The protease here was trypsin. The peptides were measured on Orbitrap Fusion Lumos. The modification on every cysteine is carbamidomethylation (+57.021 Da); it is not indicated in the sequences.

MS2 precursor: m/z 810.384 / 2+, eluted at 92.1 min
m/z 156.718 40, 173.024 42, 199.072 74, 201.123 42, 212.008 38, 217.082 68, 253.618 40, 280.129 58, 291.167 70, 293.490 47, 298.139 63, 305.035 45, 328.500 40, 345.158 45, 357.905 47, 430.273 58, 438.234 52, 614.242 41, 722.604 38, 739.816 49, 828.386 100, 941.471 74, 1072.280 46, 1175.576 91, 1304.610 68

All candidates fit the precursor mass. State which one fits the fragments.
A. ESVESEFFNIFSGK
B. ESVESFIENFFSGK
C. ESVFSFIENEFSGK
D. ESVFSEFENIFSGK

Option B: ESVESFIENFFSGK.

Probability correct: 0.99
Peak identities:
ion	m/z
b2-H2O	199.072
b2	217.082
y3	291.167
b3-H2O	298.139
y4	438.234
y7	828.386
y8	941.471
y10	1175.576
y11	1304.610